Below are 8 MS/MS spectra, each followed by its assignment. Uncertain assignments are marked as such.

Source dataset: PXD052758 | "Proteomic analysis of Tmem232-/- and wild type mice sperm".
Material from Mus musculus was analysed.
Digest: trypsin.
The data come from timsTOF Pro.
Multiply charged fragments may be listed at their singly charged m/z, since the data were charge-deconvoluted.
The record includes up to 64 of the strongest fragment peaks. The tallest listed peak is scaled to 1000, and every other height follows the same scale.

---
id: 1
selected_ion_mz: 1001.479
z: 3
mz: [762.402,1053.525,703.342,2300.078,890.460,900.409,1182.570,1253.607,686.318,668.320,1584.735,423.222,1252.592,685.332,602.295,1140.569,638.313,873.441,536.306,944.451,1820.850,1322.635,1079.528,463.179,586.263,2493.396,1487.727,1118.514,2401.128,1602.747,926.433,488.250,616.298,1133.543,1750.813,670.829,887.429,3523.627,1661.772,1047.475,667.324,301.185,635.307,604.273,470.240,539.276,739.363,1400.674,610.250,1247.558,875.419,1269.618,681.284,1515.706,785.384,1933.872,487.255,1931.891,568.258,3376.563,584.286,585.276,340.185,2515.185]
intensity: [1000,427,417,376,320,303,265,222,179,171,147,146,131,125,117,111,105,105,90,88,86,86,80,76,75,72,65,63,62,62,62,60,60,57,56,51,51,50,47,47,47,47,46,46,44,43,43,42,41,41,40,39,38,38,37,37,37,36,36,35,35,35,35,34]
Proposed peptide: VSVMANTPSGPVEAFDFAEYQPELFEK
Confidence in the match: 0.99
Fragment matches: 340.185 -> PEL internal; 423.222 -> y(3); 463.179 -> EAFD internal; 470.240 -> b(5)-H2O; 487.255 -> PELF internal; 488.250 -> b(5); 536.306 -> y(4); 584.286 -> b(6)-H2O; 585.276 -> b(6)-NH3; 602.295 -> b(6); 616.298 -> PELFE internal; 685.332 -> b(7)-H2O; 686.318 -> b(7)-NH3; 703.342 -> b(7); 762.402 -> y(6); 873.441 -> y(7)-NH3; 887.429 -> b(9); 890.460 -> y(7); 926.433 -> b(10)-H2O; 944.451 -> b(10); 1053.525 -> y(8); 1140.569 -> b(12); 1182.570 -> y(9); 1252.592 -> b(13)-NH3; 1253.607 -> y(10); 1269.618 -> b(13); 1322.635 -> b(14)-H2O; 1400.674 -> y(11); 1487.727 -> b(15); 1515.706 -> y(12); 1584.735 -> b(16)-H2O; 1602.747 -> b(16); 1820.850 -> b(18); 1931.891 -> b(19)-H2O; 2300.078 -> y(20); 2401.128 -> y(21); 2515.185 -> y(22)

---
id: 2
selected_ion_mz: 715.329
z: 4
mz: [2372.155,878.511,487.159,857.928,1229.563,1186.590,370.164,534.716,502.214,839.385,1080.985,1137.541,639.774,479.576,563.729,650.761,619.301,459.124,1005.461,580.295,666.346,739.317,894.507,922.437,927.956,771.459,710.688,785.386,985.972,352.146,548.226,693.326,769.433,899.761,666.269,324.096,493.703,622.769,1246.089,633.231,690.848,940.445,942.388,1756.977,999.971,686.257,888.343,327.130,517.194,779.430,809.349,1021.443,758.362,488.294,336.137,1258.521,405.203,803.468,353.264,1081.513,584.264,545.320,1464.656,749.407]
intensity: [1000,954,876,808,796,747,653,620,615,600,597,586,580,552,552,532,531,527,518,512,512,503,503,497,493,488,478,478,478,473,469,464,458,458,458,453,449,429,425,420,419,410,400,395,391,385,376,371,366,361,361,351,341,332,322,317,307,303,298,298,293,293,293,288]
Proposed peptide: YYC(+57.02)VLFNDEHHSYDHVIYSLQR
Confidence in the match: 0.90
Fragment matches: 327.130 -> b(2); 487.159 -> b(3); 666.346 -> y(5); 690.848 -> y(11)++; 758.362 -> y(18)+++; 779.430 -> y(6); 878.511 -> y(7); 1186.590 -> y(19)++; 2372.155 -> y(19)

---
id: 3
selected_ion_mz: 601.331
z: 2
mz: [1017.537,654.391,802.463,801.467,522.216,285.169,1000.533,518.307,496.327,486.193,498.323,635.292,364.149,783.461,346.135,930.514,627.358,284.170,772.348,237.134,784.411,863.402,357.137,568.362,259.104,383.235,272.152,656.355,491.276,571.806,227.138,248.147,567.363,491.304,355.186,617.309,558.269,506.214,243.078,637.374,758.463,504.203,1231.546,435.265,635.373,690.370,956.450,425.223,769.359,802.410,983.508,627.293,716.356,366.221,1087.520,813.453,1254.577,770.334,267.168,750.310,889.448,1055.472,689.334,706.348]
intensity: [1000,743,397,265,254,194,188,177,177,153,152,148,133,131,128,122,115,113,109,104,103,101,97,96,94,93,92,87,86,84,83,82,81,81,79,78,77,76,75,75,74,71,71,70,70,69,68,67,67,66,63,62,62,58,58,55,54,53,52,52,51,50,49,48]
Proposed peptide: ALSEFSALVHK
Confidence in the match: 0.99
Fragment matches: 284.170 -> y(2); 364.149 -> SEF internal; 366.221 -> y(3)-NH3; 383.235 -> y(3); 496.327 -> y(4); 567.363 -> y(5); 635.292 -> b(6); 637.374 -> y(6)-NH3; 654.391 -> y(6); 706.348 -> b(7); 783.461 -> y(7)-H2O; 801.467 -> y(7); 930.514 -> y(8); 1017.537 -> y(9)

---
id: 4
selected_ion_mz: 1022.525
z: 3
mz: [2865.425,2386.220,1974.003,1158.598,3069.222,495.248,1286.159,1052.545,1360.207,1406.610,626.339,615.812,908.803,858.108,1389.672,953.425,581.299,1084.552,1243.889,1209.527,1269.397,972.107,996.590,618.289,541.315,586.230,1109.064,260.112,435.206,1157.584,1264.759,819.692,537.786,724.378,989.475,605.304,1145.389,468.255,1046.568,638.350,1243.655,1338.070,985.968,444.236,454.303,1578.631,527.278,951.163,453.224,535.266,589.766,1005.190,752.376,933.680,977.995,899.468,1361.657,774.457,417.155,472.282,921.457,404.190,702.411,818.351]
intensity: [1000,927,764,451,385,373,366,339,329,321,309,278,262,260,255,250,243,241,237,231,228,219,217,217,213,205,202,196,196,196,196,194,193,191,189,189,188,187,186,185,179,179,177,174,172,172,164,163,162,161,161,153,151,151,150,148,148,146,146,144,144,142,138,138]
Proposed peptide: TVFFWAPIMKWGLVC(+57.02)AGLADMARPAEK
Confidence in the match: 0.90
Fragment matches: 724.378 -> b(12)-NH3++; 752.376 -> b(6); 977.995 -> y(18)-H2O++; 1052.545 -> y(19)++; 1084.552 -> y(10)-NH3; 1109.064 -> y(20)++; 1157.584 -> y(21)++; 1158.598 -> y(11); 1286.159 -> y(23)++; 1360.207 -> b(24)++; 1389.672 -> y(13); 2865.425 -> y(25)

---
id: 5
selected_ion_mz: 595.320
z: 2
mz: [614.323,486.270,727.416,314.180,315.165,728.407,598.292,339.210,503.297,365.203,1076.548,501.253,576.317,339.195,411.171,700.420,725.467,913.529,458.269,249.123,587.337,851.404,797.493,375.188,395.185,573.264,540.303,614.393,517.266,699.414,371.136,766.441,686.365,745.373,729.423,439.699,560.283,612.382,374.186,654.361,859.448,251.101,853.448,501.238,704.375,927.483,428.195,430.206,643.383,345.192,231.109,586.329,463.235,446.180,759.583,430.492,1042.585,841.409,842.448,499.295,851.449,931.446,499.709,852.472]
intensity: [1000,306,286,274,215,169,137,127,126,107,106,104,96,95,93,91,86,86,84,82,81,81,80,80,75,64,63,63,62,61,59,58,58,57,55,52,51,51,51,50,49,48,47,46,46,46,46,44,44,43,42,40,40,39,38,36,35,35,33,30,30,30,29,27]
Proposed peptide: (+42.01)-MALKQISSNR
Confidence in the match: 0.60
Other candidates: something unlisted, probability 0.40
Fragment matches: 463.235 -> y(4); 486.270 -> b(4); 576.317 -> y(5); 614.323 -> b(5); 686.365 -> y(6)-H2O; 704.375 -> y(6); 727.416 -> b(6)

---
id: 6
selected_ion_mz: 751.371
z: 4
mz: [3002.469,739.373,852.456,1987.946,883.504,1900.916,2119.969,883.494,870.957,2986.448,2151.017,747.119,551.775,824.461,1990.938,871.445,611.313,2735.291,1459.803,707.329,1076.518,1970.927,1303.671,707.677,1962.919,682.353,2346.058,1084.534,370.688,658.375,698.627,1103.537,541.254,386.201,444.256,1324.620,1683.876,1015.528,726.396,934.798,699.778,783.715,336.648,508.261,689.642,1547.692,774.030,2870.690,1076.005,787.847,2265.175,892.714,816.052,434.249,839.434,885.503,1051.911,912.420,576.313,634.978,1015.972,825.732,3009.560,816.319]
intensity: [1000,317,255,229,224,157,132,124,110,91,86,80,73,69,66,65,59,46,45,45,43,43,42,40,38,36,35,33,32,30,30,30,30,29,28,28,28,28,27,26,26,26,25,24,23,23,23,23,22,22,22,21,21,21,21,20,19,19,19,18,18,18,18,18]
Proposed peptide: LRPEDAGIYSC(+57.02)GSHRPGHEPQEIQLR
Confidence in the match: 0.90
Fragment matches: 508.261 -> b(9)++; 551.775 -> b(10)++; 611.313 -> b(5); 682.353 -> b(6); 707.329 -> b(19)+++; 739.373 -> b(7); 747.119 -> precursor-NH3++++; 824.461 -> a(8); 852.456 -> b(8); 870.957 -> y(15)++; 883.504 -> y(7); 1015.528 -> b(9); 1076.005 -> y(18)++; 1084.534 -> b(10)-H2O; 1303.671 -> y(11); 1683.876 -> y(14); 1900.916 -> y(16); 1970.927 -> y(17)-NH3; 1987.946 -> y(17); 1990.938 -> b(18); 2119.969 -> b(19); 2151.017 -> y(18); 3002.469 -> precursor

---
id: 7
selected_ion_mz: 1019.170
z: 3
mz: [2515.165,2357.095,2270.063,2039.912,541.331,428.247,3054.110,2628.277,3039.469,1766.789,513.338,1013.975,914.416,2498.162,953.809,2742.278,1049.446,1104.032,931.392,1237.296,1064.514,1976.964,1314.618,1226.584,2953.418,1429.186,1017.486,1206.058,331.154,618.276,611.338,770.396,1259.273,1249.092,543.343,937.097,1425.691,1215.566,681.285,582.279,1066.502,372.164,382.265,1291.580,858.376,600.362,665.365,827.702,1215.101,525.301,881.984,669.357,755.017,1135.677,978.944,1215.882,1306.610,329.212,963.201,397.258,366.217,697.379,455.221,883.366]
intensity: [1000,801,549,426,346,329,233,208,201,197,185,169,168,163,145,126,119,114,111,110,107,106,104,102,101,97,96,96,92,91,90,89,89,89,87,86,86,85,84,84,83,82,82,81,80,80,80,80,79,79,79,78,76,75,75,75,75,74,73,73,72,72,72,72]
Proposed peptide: TVLNLSASGSVISLSGSNPM(+15.99)HDASMWHLK
Confidence in the match: 0.65
Other candidates: TVLNLSASGSVISLSGSNPMHDASM(+15.99)WHLK, probability 0.25
Fragment matches, assuming the first: 397.258 -> y(3); 428.247 -> b(4); 513.338 -> a(5); 541.331 -> b(5); 611.338 -> b(6)-NH3; 1013.975 -> y(18)++; 1206.058 -> y(23)-NH3++; 1249.092 -> y(24)-H2O++; 1314.618 -> y(25)++; 2270.063 -> y(21); 2357.095 -> y(22); 2498.162 -> y(24)-NH3; 2515.165 -> y(24); 2628.277 -> y(25); 2742.278 -> y(26)

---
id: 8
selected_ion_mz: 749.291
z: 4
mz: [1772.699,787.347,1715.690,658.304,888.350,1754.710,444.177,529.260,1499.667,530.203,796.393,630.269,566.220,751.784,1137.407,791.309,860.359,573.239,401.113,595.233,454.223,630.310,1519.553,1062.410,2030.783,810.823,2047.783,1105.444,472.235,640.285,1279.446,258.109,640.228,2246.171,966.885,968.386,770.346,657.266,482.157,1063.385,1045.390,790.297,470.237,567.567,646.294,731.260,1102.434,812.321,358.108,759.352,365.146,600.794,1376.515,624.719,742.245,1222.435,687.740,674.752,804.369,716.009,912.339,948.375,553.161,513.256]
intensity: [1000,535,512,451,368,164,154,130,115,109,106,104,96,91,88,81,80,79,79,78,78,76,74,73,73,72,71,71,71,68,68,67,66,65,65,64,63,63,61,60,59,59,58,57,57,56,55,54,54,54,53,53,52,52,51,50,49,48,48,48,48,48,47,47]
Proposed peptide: KVDEGEEC(+57.02)DC(+57.02)GPVQEC(+57.02)TNPC(+57.02)C(+57.02)DAHK
Confidence in the match: 0.99
Fragment matches: 258.109 -> QE internal; 444.177 -> y(7)++; 454.223 -> b(4)-H2O; 470.237 -> y(4); 472.235 -> b(4); 529.260 -> b(5); 630.269 -> y(5); 630.310 -> a(6); 640.228 -> b(11)++; 640.285 -> b(6)-H2O; 658.304 -> b(6); 687.740 -> y(11)-NH3++; 751.784 -> y(12)-NH3++; 759.352 -> a(7); 787.347 -> b(7); 790.297 -> y(6); 966.885 -> y(16)++; 1045.390 -> b(9)-NH3; 1062.410 -> b(9); 1102.434 -> y(9); 1222.435 -> b(10); 1279.446 -> b(11); 1376.515 -> b(12); 1519.553 -> y(12); 1715.690 -> y(14); 1754.710 -> y(15)-H2O; 1772.699 -> y(15); 2030.783 -> y(17)-NH3; 2047.783 -> y(17)